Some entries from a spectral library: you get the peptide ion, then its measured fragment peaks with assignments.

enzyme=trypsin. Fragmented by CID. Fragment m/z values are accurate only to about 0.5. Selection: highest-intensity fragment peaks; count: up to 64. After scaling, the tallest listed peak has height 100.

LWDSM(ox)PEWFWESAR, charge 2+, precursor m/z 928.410
415.2 Th, 4 "b3"
462.3 Th, 7 "y4"
463.2 Th, 4
480.3 Th, 5
481.3 Th, 3
585.3 Th, 5
604.4 Th, 4 "y9^2+"
621.4 Th, 5 "a5"
631.4 Th, 9 "y5-NH3 or b5-H2O"
632.4 Th, 3
636.3 Th, 6
648.4 Th, 15 "y5"
649.3 Th, 19 "b5"
650.4 Th, 4 "b5 iso1"
738.5 Th, 6
756.6 Th, 3
779.1 Th, 4
795.5 Th, 17 "y6"
796.5 Th, 8 "y6 iso1"
836.9 Th, 3
868.5 Th, 8
869.6 Th, 6
870.5 Th, 6
871.3 Th, 5
872.2 Th, 7
875.5 Th, 9 "b7"
887.6 Th, 5
896.7 Th, 22
897.5 Th, 7
901.7 Th, 4
910.4 Th, 8
911.2 Th, 10
912.5 Th, 3
915.0 Th, 4
916.8 Th, 5
969.7 Th, 4
973.0 Th, 5
981.5 Th, 11 "y7"
982.5 Th, 6 "y7 iso1"
986.7 Th, 4
987.6 Th, 4
1041.0 Th, 4
1042.0 Th, 5
1057.9 Th, 6
1061.6 Th, 8 "b8"
1062.6 Th, 5 "b8 iso1"
1081.7 Th, 9
1082.6 Th, 9
1083.7 Th, 7
1090.8 Th, 5
1091.7 Th, 3
1123.4 Th, 5
1180.9 Th, 3
1181.7 Th, 4
1207.6 Th, 100 "y9"
1208.6 Th, 58
1209.6 Th, 13
1354.7 Th, 6 "y10"
1355.7 Th, 4 "y10 iso1"
1375.8 Th, 6
1441.7 Th, 7 "y11"
1442.7 Th, 5 "y11 iso1"
1556.7 Th, 8 "y12"
1557.7 Th, 7 "y12 iso1"
How sure: 99%